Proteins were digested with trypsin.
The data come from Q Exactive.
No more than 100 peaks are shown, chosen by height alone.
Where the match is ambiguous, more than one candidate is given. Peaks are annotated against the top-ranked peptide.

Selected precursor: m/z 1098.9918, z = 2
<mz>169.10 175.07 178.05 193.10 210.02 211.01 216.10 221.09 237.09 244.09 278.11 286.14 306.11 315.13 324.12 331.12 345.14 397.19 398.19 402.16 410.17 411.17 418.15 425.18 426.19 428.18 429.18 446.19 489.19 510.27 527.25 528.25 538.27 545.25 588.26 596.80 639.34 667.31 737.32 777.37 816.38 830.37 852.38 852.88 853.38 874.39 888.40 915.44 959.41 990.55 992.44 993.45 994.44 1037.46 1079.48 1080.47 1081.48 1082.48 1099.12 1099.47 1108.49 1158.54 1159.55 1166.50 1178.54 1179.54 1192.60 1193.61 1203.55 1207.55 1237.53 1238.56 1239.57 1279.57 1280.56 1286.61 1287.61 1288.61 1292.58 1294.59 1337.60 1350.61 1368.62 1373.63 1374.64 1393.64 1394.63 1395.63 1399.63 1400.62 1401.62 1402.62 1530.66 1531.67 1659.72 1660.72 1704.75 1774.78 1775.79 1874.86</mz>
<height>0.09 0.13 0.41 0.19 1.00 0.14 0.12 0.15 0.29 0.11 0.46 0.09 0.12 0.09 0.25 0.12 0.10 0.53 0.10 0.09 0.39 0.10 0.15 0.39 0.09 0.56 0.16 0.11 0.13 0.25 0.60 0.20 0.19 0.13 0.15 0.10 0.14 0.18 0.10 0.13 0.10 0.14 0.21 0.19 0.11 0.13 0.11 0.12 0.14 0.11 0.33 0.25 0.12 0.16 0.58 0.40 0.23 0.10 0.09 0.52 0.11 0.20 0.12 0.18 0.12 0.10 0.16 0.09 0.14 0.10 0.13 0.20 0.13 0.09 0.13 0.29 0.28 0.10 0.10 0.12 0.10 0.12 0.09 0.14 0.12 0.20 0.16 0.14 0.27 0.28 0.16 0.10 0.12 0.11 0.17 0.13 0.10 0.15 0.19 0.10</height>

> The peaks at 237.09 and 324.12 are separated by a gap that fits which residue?
Here the gap is 87.03, a match for serine (S) with its residue mass of 87.03.

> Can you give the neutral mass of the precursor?
2195.969 Da, from (m/z − 1.00728) × 2.

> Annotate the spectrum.
ion	m/z
a2	193.10
b2	221.09
y2	237.09
b3	278.11
int DAV	286.14
y3-18	306.11
int QDA	315.13
y3	324.12
int SQD	331.12
a4	397.19
a4 iso1	398.19
int SQDA	402.16
int SSQD	418.15
b4	425.18
b4 iso1	426.19
a5	510.27
b5	538.27
b6	667.31
y7	737.32
b7	830.37
b15^2+	852.38
b15^2+ iso1	852.88
b15^2+ iso2	853.38
b8	959.41
b10	1158.54
y12	1238.56
y12 iso1	1239.57
b11	1286.61
b11 iso1	1287.61
b11 iso2	1288.61
b12	1373.63
b12 iso1	1374.64
y14	1530.66
y14 iso1	1531.67
y15	1659.72
y15 iso1	1660.72
b16	1774.78
b16 iso1	1775.79

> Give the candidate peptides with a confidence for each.
GYGFIEYEKAQSSQDAVSSM
Confidence: very strong
Other possibilities: none close

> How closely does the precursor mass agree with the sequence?
With a calculated m/z of 1098.9913, the error comes to +0.4 ppm.

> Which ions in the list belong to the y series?
y2, y3, y7, y12, y14 and y15.

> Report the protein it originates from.
Poly(U)-binding-splicing factor PUF60 (PUF60, Q9UHX1, Homo sapiens), residues 268 to 287; the same sequence is also encoded elsewhere (other genes: 1).

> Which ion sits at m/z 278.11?
The peak at m/z 278.11 is the ion b3, which here means the first 3 residues (GYG), charge 1+.